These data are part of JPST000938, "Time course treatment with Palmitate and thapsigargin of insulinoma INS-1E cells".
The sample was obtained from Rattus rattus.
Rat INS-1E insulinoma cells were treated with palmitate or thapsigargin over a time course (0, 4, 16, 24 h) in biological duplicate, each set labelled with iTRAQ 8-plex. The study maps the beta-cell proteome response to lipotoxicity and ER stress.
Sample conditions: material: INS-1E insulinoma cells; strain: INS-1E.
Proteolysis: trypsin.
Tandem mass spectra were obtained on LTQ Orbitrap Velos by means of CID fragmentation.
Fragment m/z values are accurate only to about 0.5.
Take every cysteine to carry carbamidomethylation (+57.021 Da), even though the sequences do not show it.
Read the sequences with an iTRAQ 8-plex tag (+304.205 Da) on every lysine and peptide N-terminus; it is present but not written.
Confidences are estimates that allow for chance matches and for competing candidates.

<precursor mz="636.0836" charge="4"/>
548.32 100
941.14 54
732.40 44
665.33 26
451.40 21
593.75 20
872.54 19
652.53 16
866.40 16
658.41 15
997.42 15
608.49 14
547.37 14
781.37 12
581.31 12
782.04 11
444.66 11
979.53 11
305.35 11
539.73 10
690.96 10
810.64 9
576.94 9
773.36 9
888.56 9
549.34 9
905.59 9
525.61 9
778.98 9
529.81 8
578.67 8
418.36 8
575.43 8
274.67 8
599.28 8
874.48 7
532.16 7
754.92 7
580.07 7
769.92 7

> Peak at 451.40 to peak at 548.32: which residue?
The interval measures 96.92 and matches proline (P), residue mass 97.05.

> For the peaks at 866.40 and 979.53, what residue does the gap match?
Gap of 113.13 observed, consistent with residue mass 113.08 for leucine or isoleucine (L/I).

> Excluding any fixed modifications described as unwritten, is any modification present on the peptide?
Yes, oxidation on M5.

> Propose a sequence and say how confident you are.
IEGDM(+15.99)IVCAAYAHELPK 0.99

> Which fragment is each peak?
451.40 y1 | 548.32 y2 | 274.67 y2²⁺ | 581.31 y7²⁺ | 652.53 y9²⁺ | 732.40 y10²⁺ | 782.04 y11²⁺ | 418.36 b1 | 547.37 b2 | 866.40 b5 | 979.53 b6 | 690.96 b10²⁺ | 941.14 b14²⁺ | 997.42 b15²⁺ | 549.34 y2 iso1

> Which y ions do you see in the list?
y1, y2, y7, y9, y10 and y11.

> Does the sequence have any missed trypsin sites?
There are none.

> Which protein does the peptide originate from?
Large ribosomal subunit protein uL18 (Rpl5, P09895, Rattus norvegicus), residues 69 to 85.